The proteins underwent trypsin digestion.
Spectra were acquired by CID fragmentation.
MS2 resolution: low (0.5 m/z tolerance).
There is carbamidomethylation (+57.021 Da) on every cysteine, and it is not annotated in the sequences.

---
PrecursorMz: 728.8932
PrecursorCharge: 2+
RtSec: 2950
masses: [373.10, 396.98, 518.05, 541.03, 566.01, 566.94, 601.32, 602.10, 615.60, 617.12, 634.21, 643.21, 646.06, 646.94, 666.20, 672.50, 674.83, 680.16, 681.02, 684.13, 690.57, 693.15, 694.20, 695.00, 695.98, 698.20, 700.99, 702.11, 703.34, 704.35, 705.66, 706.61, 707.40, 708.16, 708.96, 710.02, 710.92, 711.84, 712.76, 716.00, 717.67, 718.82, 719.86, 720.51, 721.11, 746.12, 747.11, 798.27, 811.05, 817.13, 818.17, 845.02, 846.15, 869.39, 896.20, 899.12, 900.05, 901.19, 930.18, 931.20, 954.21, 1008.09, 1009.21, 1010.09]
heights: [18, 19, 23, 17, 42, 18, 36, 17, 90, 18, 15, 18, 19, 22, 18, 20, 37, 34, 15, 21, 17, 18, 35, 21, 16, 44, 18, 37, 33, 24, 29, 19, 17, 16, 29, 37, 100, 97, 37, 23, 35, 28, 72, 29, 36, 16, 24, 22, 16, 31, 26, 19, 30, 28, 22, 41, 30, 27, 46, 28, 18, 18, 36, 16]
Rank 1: LNEAVLHFGESIK
ID confidence: 90%
Modifications: none | Formula: C66H105N17O20 | Calculated mass: 1455.7722 Da | Explained intensity: 12% | Backbone bonds with an ion: 3 of 12 | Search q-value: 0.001 | Neutral mass: 1455.772 Da | Residues the ladder does not order: L1-V5, F8-K13
Annotation:
ion	m/z
y(6)	680.16
y(7)	817.13
y(8)	930.18
parent-H2O 2+	719.86
y(6) M+1	681.02
y(8) M+1	931.20